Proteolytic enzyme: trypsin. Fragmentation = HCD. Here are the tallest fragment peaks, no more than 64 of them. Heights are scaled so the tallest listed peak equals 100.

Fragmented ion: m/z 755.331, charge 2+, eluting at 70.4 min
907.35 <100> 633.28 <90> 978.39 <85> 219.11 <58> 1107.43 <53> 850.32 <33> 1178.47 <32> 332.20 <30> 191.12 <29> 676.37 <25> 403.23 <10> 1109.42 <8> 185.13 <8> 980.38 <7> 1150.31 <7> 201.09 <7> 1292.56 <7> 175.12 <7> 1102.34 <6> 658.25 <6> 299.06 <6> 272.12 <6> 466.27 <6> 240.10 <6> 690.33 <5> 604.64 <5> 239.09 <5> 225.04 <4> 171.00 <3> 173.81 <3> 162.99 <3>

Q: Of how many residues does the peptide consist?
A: 15 amino acid residues.

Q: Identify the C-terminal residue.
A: Residue: arginine (R).

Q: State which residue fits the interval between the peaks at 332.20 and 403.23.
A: Gap: 71.03 | Match: alanine (A) | Residue mass: 71.04

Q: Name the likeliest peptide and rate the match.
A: {"AFLAEAGGC(cam)PGGC(cam)SR": "99%"}

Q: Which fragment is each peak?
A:
y1+ 175.12
y6+ 633.28
y8+ 850.32
y9+ 907.35
y10+ 978.39
y11+ 1107.43
y12+ 1178.47
b2+ 219.11
b3+ 332.20
b4+ 403.23
a2+ 191.12
int LA 185.13
int AE 201.09
int AEA 272.12

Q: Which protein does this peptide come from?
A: Uncharacterized protein (B9G79_06360, A0A1Z3N6Z0, Bdellovibrio bacteriovorus), residues 85 to 99.